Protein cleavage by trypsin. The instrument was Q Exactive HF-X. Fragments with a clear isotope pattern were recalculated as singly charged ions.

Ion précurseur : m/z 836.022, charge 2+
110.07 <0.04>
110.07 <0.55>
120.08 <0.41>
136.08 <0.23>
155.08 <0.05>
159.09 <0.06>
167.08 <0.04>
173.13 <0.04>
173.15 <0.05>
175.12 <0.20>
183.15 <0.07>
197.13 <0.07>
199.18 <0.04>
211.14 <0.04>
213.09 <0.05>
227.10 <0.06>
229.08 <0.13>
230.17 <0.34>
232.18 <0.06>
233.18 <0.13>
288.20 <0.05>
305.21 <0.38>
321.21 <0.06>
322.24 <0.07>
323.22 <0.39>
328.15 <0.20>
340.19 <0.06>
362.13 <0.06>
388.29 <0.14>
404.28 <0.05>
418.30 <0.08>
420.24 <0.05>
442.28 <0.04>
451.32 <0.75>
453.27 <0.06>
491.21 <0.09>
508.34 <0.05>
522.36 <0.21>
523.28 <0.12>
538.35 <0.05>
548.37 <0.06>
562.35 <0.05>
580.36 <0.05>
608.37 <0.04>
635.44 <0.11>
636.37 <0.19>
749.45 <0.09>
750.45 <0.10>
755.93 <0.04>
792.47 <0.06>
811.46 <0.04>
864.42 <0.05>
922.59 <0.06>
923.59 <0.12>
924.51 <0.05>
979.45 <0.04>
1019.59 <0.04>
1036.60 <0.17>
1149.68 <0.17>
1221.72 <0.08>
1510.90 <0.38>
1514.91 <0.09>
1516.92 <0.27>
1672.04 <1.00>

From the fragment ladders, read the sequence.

Taking the precursor at m/z 836.022 with its charge of 2+, we get a neutral mass of 1670.029 Da.

Reading the y ions from the C-terminus, with water plus a proton (19.018) as the start:
y1 451.32: +432.30 = K(+304.21)
y2 522.36: +71.04 = A
y3 635.44: +113.08 = L/I
y? 922.59: +287.15 = a gap that fits M + R (order open)
The gap from the last y ion to the whole peptide (MH+) is 748.45, which corresponds to an open gap

b ladder from the N-terminus, baseline proton = 1.007:
b? 523.28: +522.27 = a gap that fits A + M(+15.99), or M + S, after taking off the terminal +304.21 (order open)
b? 636.37: +113.09 = L/I
b? 749.45: +113.08 = L/I
b? 1036.60: +287.15 = a gap that fits M + R (order open)
b? 1149.68: +113.08 = L/I
How far from the last b ion to MH+ minus water? 503.35 = a gap that fits A + K(+304.21) (order open)

Result: <gap 522.27>LL<gap 287.15>LAK[+304.2071], incomplete where a mass is shown. L is written for L/I.

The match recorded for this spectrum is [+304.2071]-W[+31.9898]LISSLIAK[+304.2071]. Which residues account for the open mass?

The gap of 522.27 is [+304.2071]-W[+31.9898], calculated 522.276.
The gap of 287.15 is SSL, calculated 287.148.
Calculated mass 1670.026 Da; observed 1670.029 Da.

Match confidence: 90%
Peak identities: 159.09 immonium W, 305.21 intact tag, 451.32 y1, 522.36 y2, 523.28 b1, 608.37 a2, 635.44 y3, 636.37 b2, 749.45 b3, 922.59 y6, 1036.60 b6, 1149.68 b7